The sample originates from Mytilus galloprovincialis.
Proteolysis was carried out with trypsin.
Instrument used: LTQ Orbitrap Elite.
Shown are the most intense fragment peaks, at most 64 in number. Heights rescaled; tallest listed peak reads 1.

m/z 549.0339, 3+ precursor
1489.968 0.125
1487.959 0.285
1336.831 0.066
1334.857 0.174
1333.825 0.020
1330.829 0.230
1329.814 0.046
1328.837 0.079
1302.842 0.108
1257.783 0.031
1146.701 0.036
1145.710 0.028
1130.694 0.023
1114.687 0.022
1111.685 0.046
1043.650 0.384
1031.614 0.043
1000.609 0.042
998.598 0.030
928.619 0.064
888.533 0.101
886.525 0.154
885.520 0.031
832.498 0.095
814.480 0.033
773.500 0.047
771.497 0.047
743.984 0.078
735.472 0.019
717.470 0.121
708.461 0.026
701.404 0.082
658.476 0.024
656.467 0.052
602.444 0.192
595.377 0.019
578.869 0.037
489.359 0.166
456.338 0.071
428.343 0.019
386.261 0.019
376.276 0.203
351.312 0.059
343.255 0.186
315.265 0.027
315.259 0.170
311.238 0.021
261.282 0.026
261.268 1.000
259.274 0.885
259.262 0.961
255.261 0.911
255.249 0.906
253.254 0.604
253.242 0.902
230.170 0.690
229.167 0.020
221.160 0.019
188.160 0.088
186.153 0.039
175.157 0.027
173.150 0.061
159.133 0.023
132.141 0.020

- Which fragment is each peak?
  230.170  intact tag
315.259  a1
343.255  b1
376.276  y1
428.343  a2
456.338  b2
489.359  y2
578.869  b6(2+)
595.377  y6(2+)
602.444  y3
717.470  y4
814.480  y5-H2O
832.498  y5
928.619  b4
1043.650  b5
1302.842  y7

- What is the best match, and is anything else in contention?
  {"(tmt)-ILK(tmt)DDILK(tmt)": 0.99}

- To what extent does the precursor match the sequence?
  The expected m/z is 549.0338, making the error +0.3 ppm.